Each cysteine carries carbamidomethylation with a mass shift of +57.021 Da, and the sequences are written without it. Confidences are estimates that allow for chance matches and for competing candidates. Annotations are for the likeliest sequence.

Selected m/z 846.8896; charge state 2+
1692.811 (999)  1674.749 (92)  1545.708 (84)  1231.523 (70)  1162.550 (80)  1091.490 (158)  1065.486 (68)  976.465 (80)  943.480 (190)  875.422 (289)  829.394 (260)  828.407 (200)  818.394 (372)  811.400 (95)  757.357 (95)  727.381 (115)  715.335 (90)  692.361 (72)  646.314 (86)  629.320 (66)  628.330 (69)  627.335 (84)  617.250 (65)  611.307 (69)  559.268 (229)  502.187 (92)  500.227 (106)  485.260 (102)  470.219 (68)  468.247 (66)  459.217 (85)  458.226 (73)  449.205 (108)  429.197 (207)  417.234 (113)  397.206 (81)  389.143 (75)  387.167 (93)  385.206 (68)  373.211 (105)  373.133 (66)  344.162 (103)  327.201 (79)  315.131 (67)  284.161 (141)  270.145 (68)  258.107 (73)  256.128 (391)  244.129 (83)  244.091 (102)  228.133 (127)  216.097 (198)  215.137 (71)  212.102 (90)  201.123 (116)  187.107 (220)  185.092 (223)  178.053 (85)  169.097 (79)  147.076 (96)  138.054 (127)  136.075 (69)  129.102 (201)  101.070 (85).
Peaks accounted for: 449.205 -> y(4); 1091.490 -> y(10); 470.219 -> b(5)-H2O; 187.107 -> a(2); 101.070 -> immonium Q
Proposed peptides:
* DVVSSNQEDAKAPTMT: 60%
Measured neutral mass: 1691.765 Da

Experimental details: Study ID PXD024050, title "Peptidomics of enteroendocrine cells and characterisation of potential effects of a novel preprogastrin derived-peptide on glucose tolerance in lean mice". The sample derives from Mus musculus. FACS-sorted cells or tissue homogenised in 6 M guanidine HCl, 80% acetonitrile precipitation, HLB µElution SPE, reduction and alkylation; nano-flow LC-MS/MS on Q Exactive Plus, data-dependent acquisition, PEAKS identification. Protease digestion: not performed.